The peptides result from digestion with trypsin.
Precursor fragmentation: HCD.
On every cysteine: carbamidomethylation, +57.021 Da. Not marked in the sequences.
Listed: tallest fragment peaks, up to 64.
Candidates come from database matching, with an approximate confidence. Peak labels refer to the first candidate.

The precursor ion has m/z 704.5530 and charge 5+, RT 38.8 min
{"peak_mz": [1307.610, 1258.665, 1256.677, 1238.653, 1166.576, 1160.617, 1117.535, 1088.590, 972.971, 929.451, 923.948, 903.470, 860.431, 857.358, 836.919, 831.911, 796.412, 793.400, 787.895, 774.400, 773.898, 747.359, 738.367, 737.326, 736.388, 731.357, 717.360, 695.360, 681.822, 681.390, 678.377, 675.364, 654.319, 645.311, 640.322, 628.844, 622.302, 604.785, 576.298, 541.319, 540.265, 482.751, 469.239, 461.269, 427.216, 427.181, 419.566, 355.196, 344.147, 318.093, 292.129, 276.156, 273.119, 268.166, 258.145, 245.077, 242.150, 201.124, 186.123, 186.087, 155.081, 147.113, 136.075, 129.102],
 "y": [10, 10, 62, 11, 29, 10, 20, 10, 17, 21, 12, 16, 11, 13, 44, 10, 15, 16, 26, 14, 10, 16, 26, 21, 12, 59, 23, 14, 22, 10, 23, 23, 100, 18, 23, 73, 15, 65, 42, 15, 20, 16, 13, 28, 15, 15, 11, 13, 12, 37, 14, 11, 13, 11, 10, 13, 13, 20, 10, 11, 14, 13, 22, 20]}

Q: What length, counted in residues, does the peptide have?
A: Its length is 33 residues.

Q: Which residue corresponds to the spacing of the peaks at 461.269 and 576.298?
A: The separation is 115.029, consistent with aspartate (D) at residue mass 115.027.

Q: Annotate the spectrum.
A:
m/z 654.319: b11(2+)
m/z 628.844: y12(2+)
m/z 604.785: b10(2+)
m/z 1256.677: y12
m/z 731.357: b13(2+)
m/z 836.919: y16(2+)
m/z 576.298: y5
m/z 318.093: internal-SDD
m/z 461.269: y4
m/z 787.895: b14(2+)
m/z 675.364: y6
m/z 678.377: y13(2+)
m/z 737.326: b6
m/z 929.451: y18(2+)
m/z 540.265: b9(2+)
m/z 129.102: y1-H2O
m/z 201.124: internal-LS
m/z 645.311: b18(3+)
m/z 972.971: y19(2+)
m/z 903.470: y8
m/z 793.400: y15(2+)
m/z 482.751: b8(2+)
m/z 622.302: b5
m/z 427.181: internal-DDVP
m/z 155.081: internal-PG
m/z 355.196: internal-PGLS
m/z 245.077: internal-DE
m/z 147.113: y1
m/z 469.239: internal-PAGKD
m/z 273.119: internal-SGQ
m/z 923.948: b17(2+)
m/z 268.166: internal-PGL
m/z 276.156: y2
m/z 1238.653: y12-H2O
m/z 186.087: internal-GQ
m/z 419.566: y12(3+)
m/z 1088.590: y10
m/z 186.123: internal-GK
m/z 1307.610: b11
m/z 258.145: y2-H2O

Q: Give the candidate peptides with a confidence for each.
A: RAEHQDKVDEVPGLSGQSDDVPAGKDIVDGKEK
Confidence in the match: confident